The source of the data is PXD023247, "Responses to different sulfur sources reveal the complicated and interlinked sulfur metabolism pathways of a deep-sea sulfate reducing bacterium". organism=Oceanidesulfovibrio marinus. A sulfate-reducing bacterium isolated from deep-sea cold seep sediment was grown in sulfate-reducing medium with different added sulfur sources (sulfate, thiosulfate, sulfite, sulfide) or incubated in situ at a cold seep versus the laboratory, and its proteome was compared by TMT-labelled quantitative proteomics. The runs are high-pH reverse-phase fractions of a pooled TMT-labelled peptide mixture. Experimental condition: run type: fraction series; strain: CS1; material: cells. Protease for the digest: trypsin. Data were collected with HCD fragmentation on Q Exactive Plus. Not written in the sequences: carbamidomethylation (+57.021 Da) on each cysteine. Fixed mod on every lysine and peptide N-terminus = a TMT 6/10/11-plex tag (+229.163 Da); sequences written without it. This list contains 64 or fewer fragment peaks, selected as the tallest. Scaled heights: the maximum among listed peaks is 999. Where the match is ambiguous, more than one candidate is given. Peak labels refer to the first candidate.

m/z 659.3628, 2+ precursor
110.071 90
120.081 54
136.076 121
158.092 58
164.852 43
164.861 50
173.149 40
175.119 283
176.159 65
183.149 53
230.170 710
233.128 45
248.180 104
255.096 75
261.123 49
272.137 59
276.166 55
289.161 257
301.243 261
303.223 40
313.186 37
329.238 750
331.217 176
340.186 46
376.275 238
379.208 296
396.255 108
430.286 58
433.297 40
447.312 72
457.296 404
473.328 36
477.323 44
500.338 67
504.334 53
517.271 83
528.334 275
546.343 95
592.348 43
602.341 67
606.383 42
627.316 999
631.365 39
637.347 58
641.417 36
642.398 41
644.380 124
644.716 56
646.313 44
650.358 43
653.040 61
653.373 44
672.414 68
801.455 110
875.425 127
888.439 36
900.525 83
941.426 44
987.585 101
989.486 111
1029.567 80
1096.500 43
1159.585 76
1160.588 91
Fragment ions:
175.119  y1 +R
289.161  y2 +N
517.271  y4 +VE
646.313  y5 +E
888.439  y7 +LE
989.486  y8 +T
329.238  b1 +V
430.286  b2 +T
672.414  b4 +LE
801.455  b5 +E
900.525  b6 +V
1029.567  b7 +E
158.092  y1-NH3
272.137  y2-NH3
301.243  a1
650.358  precursor-H2O 2+
230.170  cleaved tag
First choice: VTLEEVENR
Conf.: firm, 99%
Modified residues: only the fixed ones
Formula: C53[13C]4H97N14[15N]O20
Monoisotopic mass: 1316.7139 Da
Matched intensity: 38%
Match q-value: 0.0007
Protein: Cardiolipin synthase (cls, A0A6P1ZC37)
Neutral mass: 1316.711 Da
Residues the ladder does not order: L3-E4